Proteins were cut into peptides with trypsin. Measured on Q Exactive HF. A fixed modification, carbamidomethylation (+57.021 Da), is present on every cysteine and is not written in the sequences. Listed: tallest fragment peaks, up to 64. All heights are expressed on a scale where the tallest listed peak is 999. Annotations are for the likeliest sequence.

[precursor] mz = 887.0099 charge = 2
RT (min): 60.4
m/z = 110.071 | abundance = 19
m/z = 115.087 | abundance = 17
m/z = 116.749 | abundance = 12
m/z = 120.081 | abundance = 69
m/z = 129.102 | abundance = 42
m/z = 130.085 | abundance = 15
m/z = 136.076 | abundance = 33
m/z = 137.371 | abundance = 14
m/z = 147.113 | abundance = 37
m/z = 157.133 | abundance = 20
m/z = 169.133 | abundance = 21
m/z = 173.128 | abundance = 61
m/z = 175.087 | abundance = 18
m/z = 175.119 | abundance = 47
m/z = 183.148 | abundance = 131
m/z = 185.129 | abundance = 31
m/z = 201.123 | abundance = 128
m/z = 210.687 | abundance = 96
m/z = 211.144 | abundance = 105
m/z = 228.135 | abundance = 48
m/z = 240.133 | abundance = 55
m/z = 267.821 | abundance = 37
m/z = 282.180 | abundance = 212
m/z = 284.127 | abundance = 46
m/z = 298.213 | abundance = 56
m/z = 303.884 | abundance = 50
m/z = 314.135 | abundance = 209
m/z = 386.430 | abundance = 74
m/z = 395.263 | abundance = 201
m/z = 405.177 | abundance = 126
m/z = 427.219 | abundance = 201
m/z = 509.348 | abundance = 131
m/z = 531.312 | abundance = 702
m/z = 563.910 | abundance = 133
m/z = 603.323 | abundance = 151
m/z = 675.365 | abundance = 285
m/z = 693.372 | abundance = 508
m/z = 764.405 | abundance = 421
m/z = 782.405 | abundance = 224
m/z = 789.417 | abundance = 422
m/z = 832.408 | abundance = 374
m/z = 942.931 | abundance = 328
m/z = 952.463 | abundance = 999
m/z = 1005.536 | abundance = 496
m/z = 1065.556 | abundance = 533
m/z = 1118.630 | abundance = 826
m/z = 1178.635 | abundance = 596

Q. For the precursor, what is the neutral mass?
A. It is 1772.005 Da, since (m/z − 1.00728) × 2 gives that value.

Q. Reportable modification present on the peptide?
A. No modification to report.

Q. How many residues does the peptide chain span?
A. Residues: 17.

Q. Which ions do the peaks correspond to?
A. 147.113 is y1 +K, 531.312 is y5, 675.365 is y7 +GS, 952.463 is y9 +YN, 1065.556 is y10 +L, 1178.635 is y11 +L, 201.123 is b2 +SL, 129.102 is y1-H2O, 130.085 is y1-NH3, 173.128 is a2, 157.133 is int. IA-CO, 183.148 is int. LP-CO, 185.129 is int. IA, 211.144 is int. LP, 282.180 is int. PIA, 298.213 is int. IAL, 395.263 is int. LPIA, 136.076 is imm Y

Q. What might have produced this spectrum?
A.
1. SLLPIALLYNGSPLSSK [99%]

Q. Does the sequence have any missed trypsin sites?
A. Missed cleavages: none.

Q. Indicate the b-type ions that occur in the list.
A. b2.

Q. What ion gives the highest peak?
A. mz=952.463; ion=y9; description=the last 9 residues (YNGSPLSSK), charge 1+

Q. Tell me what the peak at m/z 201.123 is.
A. Ion: b2. m/z: 201.123. Corresponds to the first 2 residues (SL), charge 1+.